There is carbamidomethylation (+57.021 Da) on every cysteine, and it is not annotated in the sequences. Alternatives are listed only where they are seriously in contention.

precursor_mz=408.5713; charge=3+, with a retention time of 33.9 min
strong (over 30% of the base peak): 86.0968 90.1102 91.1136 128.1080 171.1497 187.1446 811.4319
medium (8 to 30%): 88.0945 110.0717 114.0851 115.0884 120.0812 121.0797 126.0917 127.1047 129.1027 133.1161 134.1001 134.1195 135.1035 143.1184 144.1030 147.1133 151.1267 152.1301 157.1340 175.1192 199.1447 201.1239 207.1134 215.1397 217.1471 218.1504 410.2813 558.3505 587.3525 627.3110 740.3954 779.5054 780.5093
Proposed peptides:
- TIVVAIEDHVK (99%)
Matched intensity: 28%
Bonds covered: 5 of 10
Neutral mass: 1222.692 Da
Fragment matches: 147.1133 [y1+] | 627.3110 [y5+] | 740.3954 [y6+] | 811.4319 [y7+] | 215.1397 [b2+] | 129.1027 [y1-H2O+] | 187.1446 [a2+] | 86.0968 [imm L/I] | 110.0717 [imm H]

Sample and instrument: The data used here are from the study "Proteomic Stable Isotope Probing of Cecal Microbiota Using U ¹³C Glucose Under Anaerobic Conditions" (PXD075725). Recorded for this sample: organism: mouse cecal microbiota; treatment: 100% U-13C glucose labelling; medium: deoxygenated M9 medium with 0.3 g/L sodium thioglycolate; setting: anaerobic incubation. The peptides come from proteins digested with trypsin. Instrument and fragmentation method: Orbitrap Fusion Lumos, HCD.